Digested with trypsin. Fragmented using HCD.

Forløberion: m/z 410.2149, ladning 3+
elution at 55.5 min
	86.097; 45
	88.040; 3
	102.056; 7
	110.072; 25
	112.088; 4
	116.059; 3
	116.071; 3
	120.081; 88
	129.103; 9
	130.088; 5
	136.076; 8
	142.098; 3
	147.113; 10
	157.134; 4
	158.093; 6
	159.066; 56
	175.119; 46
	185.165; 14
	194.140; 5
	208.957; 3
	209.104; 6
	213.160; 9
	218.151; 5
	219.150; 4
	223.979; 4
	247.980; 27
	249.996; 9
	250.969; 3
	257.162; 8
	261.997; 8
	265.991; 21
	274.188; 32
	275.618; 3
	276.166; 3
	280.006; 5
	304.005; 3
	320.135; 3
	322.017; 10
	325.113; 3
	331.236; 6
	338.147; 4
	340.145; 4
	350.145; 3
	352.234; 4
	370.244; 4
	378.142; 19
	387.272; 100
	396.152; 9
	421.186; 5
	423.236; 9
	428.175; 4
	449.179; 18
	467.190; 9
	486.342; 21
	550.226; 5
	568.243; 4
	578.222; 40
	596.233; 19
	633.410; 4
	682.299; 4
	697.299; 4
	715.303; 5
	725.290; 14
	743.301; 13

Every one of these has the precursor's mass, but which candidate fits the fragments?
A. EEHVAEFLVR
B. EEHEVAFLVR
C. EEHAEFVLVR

Option C, EEHAEFVLVR. Ion types: b and y; matched: 5 for A, 5 for B and 10 for C.

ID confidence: 99%
Peaks accounted for: imm(L/I) 86.097; a1 102.056; imm(H) 110.072; imm(R-NH3) 112.088; imm(F) 120.081; y1-NH3 158.093; y1 175.119; int(VL-CO) 185.165; y3 2+ 194.140; int(HA) 209.104; int(VL) 213.160; y2-NH3 257.162; y2 274.188; int(EHA-H2O) 320.135; int(EHA) 338.147; y3-NH3 370.244; b3-H2O 378.142; y3 387.272; b3 396.152; b4-H2O 449.179; b4 467.190; y4 486.342; b5-H2O 578.222; b5 596.233; y5 633.410; a6 715.303; b6-H2O 725.290; b6 743.301